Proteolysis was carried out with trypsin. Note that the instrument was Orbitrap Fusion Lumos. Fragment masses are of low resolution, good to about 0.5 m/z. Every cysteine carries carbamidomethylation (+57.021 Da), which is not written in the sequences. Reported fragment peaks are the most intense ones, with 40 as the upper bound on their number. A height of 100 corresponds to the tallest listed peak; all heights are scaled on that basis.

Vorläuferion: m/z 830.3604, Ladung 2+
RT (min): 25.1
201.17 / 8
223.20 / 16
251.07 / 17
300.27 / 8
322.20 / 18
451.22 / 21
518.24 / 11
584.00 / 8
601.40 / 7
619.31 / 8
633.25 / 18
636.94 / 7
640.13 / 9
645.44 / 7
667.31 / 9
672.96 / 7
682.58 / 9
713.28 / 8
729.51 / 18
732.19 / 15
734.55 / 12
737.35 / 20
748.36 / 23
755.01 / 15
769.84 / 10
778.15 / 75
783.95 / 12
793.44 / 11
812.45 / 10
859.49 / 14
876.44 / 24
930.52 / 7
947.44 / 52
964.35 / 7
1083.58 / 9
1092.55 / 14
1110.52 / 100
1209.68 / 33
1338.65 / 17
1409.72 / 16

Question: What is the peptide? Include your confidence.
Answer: SYAEVYAQDDNQEK
Estimated probability: 0.99

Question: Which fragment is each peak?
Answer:
a2	223.20
b2	251.07
b3	322.20
b4	451.22
y4	518.24
y5	633.25
b6	713.28
y6	748.36
y13-H2O^2	778.15
y7	876.44
y8-NH3	930.52
y8	947.44
y9-H2O	1092.55
y9	1110.52
y10	1209.68
y11	1338.65
y12	1409.72

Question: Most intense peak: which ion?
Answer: m/z 1110.52 is due to y9, that is, the last 9 residues (YAQDDNQEK), charge 1+.

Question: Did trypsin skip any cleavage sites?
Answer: There are none.